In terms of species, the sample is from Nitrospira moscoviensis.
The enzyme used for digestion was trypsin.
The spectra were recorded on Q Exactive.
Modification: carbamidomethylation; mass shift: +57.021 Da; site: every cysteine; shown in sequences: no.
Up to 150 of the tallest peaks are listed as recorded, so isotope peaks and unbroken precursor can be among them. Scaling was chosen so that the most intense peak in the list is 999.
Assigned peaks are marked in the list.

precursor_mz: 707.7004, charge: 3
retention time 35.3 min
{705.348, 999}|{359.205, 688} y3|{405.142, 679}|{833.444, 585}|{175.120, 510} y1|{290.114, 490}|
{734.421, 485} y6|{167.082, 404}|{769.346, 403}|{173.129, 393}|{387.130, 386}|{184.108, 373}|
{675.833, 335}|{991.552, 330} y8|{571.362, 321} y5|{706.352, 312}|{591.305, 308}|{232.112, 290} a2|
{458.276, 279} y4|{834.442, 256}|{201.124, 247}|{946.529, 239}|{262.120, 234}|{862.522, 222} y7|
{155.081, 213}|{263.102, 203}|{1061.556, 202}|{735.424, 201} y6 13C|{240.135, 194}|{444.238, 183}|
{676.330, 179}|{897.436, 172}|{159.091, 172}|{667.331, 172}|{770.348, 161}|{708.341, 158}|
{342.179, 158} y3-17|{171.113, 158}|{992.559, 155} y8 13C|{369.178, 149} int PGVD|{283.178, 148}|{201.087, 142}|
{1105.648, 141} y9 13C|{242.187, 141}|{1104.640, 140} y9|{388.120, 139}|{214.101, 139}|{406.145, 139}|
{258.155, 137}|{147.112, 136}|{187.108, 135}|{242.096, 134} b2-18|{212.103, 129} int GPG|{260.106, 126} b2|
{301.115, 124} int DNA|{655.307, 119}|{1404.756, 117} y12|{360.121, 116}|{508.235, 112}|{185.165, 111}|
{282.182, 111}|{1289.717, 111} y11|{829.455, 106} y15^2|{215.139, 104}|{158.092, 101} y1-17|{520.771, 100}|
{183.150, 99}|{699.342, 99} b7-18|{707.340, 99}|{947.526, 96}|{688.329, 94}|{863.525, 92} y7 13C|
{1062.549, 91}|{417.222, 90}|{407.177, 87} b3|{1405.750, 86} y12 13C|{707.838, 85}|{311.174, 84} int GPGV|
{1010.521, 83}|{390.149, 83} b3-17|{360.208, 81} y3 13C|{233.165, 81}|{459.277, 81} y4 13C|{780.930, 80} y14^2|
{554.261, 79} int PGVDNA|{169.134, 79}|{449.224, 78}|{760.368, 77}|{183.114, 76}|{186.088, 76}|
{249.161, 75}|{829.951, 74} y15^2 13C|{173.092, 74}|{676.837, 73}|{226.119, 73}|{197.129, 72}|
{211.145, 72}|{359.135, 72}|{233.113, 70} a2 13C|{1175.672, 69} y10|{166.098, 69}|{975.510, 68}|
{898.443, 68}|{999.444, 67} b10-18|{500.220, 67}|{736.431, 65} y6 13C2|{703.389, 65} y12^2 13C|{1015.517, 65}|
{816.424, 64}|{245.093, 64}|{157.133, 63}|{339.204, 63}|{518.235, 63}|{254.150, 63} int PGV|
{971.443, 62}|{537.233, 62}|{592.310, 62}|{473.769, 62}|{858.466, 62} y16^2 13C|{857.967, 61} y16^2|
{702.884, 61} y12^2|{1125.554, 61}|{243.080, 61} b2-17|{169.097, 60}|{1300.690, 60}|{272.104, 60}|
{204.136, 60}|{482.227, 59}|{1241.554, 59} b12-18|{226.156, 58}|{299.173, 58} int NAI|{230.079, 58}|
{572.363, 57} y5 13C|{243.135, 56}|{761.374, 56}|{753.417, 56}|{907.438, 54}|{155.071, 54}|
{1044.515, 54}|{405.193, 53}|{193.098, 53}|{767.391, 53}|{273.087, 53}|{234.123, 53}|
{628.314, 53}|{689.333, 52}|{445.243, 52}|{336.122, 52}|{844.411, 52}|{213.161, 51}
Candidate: QMFGPGVDNAIEKYLVPSR, 99%
Modifications: none
Chemical formula: C95H149N25O28S
Calculated mass: 2120.0725 Da
Mass error: +3.3 ppm
Matched intensity: 31%
Bond coverage: 15 of 18
Neutral mass: 2120.079 Da